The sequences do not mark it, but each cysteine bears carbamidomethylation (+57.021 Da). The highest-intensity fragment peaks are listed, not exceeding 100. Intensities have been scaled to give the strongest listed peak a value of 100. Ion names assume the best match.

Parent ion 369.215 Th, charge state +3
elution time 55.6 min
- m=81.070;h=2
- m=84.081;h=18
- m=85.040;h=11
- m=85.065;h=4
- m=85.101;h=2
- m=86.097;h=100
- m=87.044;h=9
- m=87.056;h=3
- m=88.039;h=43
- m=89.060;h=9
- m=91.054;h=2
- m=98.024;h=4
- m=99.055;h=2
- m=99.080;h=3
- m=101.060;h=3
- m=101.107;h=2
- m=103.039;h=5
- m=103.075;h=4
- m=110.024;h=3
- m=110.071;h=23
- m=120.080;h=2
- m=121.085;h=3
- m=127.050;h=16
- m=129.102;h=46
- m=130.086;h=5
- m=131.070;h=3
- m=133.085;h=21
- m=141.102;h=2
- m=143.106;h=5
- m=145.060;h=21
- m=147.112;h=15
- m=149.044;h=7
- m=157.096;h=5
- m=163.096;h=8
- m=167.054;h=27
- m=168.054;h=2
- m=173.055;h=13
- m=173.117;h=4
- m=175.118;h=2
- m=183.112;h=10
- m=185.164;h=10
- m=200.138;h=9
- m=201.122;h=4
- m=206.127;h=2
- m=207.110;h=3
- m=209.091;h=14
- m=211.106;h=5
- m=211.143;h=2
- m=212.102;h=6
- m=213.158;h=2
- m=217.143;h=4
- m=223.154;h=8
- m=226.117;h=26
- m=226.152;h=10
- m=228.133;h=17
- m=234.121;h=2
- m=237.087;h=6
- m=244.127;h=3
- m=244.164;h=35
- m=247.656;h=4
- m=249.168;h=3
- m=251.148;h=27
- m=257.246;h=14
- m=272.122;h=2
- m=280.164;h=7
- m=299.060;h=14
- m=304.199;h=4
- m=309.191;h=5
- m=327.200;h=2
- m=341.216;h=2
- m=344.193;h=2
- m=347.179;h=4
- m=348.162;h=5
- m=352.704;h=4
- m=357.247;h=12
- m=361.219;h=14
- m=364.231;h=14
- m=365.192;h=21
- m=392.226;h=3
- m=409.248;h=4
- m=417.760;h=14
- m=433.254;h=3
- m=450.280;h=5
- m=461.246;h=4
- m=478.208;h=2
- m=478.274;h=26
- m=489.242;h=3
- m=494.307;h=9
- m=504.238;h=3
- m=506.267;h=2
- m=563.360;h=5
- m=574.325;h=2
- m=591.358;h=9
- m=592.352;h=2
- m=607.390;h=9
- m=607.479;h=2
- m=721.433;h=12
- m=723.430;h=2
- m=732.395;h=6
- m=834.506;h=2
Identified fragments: imm K-NH3 = 84.081; imm L/I = 86.097; imm N = 87.056; a1 = 88.039; imm K = 101.107; imm H = 110.071; y1-H2O = 129.102; y1-NH3 = 130.086; a2 = 145.060; y1 = 147.112; b2 = 173.055; y2-H2O = 226.152; a3 = 244.127; y2 = 244.164; y4²⁺ = 247.656; b3 = 272.122; y5²⁺ = 304.199; internal-VLN = 327.200; internal-LNL = 341.216; y6-NH3²⁺ = 352.704; y3 = 357.247; y6²⁺ = 361.219; internal-LHL = 364.231; internal-NLH = 365.192; y7-NH3²⁺ = 409.248; y7²⁺ = 417.760; internal-LNLH = 478.274; y4 = 494.307; y5 = 607.390; y6 = 721.433; y7 = 834.506
Assignment: DGVLNLHLPK
Confidence: confident
Chemical formula: C50H84N14O14
Matched intensity: 53%
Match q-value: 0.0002
Protein match: Heat shock protein, Hsp20 family (NITMOv2_2089, A0A0K2GC20)
Position in protein: 125-134
Organism: Nitrospira moscoviensis
Neutral mass: 1104.623 Da
Residues the ladder does not order: D1-G2

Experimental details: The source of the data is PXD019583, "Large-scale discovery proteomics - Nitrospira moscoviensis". Taxonomy: Nitrospira moscoviensis. Recorded for this sample: run type: fraction series; strain: M-1; genome: NZ_CP011801.1; material: cells; medium: NOB mineral salts medium with nitrite; setting: membrane bioreactor, steady state; extract: soluble protein fraction, high pH reversed-phase fractionated; fraction: high pH fraction 5. The digestion used trypsin. Instrument | Q Exactive.